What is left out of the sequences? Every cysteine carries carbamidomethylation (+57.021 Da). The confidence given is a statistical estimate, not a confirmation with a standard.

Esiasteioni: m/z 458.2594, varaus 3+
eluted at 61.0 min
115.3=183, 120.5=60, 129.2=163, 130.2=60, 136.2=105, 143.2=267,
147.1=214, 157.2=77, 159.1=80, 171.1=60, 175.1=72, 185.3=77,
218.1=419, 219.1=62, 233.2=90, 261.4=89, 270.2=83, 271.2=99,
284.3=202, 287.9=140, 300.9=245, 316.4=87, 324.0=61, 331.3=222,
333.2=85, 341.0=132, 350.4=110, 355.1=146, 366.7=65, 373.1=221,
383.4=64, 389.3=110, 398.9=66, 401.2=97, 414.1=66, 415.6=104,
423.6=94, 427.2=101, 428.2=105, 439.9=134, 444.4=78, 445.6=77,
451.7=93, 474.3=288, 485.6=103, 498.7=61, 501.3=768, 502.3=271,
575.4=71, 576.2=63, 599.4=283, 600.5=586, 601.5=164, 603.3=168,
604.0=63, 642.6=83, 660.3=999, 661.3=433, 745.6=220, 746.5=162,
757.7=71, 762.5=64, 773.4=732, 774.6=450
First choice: MRADEGLVGLIAK [high, 99%]
PTMs: none
Formula: C59H105N17O18S
Calculated monoisotopic mass: 1371.7544 Da
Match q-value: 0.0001
Taxon: Methylorubrum extorquens
Order not shown by the fragments: M1-D4
Assignments: 147.1: y_1, 218.1: y_2, 271.2: b_2-NH3, 300.9: y_6²⁺, 331.3: y_3 or a_3, 444.4: y_4, 474.3: b_4, 501.3: y_5, 502.3: y_5 M+1, 600.5: y_6, 601.5: y_6 M+1, 603.3: b_5, 660.3: b_6, 661.3: b_6 M+1, 773.4: b_7, 774.6: b_7 M+1

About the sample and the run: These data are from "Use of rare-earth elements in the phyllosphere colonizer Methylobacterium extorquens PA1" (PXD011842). The sample was taken from Methylorubrum extorquens PA1. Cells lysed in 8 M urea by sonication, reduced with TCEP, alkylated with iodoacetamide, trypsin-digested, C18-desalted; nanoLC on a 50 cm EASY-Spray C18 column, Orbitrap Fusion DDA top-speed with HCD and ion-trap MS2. Protease: trypsin. For these measurements the instrument was Orbitrap Fusion and fragmentation was done by HCD. Fragment m/z values are accurate only to about 0.5.